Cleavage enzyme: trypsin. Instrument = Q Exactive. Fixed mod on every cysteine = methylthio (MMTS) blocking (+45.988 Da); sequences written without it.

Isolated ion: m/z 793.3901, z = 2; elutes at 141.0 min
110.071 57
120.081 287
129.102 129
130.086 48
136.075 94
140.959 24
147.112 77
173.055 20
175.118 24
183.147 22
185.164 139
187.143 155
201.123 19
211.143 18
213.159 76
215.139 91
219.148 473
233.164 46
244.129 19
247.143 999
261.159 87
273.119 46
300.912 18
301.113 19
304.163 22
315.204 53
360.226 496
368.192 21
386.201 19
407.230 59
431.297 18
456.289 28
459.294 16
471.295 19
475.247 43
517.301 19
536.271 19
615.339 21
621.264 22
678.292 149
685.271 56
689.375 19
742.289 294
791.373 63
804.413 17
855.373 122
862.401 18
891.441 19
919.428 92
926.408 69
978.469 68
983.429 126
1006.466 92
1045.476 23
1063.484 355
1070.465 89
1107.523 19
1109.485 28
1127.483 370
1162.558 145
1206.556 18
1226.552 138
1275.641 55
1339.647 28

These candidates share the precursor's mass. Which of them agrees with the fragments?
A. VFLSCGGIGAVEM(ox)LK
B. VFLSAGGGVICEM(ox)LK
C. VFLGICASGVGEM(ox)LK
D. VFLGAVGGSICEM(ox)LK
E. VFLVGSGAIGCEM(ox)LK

Which one? E, VFLVGSGAIGCEM(ox)LK.

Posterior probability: 0.99
Ions assigned: 120.081 [immonium F], 129.102 [y(1)-H2O], 130.086 [y(1)-NH3], 147.112 [y(1)], 185.164 [internal LV-CO], 213.159 [internal LV], 219.148 [a(2)], 233.164 [internal FL-CO], 244.129 [internal VGS], 247.143 [b(2)], 261.159 [internal FL], 273.119 [internal GSGA], 360.226 [b(3)], 407.230 [y(3)], 431.297 [a(4)], 459.294 [b(4)], 536.271 [y(4)], 678.292 [y(6)-CH4SO], 685.271 [y(5)], 742.289 [y(6)], 791.373 [y(7)-CH4SO], 855.373 [y(7)], 919.428 [y(9)-CH4SO], 926.408 [y(8)], 983.429 [y(9)], 1006.466 [y(10)-CH4SO], 1063.484 [y(11)-CH4SO], 1070.465 [y(10)], 1127.483 [y(11)], 1162.558 [y(12)-CH4SO], 1226.552 [y(12)], 1275.641 [y(13)-CH4SO], 1339.647 [y(13)]